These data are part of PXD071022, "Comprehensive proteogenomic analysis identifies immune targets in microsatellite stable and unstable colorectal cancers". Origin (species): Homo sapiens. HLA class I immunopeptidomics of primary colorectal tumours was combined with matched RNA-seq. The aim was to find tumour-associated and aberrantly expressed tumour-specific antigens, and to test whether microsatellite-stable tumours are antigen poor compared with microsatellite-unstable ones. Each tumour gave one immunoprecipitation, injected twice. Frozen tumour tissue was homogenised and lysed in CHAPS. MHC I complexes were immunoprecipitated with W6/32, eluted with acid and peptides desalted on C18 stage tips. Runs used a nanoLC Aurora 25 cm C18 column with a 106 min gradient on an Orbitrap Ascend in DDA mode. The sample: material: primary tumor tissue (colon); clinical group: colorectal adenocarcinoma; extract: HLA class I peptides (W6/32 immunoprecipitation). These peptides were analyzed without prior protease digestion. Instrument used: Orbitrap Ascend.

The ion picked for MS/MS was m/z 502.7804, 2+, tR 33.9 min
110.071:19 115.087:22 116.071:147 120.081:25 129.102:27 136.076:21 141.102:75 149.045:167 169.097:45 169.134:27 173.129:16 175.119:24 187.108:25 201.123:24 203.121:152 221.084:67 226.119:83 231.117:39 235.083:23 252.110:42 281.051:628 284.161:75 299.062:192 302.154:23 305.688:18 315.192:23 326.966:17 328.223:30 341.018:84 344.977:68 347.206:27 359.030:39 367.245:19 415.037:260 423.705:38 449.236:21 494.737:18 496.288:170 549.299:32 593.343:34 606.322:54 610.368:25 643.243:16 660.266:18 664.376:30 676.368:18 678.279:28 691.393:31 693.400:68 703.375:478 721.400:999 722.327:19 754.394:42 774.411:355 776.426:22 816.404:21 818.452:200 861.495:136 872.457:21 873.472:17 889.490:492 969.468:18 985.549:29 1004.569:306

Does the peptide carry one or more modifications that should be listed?
No modifications to list.

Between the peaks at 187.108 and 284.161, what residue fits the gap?
The gap is 97.053, which matches proline (P), residue mass 97.053.

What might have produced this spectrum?
RPLEPQPAP
Est. probability: 0.99

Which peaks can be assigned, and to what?
116.071 -> y1, 169.097 -> y2-H2O, 187.108 -> y2, 226.119 -> int(PQ), 284.161 -> y3, 367.245 -> b3, 496.288 -> b4, 593.343 -> b5, 693.400 -> a6, 721.400 -> b6, 818.452 -> b7, 861.495 -> a8, 872.457 -> b8-NH3, 889.490 -> b8

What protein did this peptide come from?
116 kDa U5 small nuclear ribonucleoprotein component (EFTUD2, Q15029), residues 919 to 927.

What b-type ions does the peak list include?
b3, b4, b5, b6, b7 and b8.

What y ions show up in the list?
y1, y2 and y3.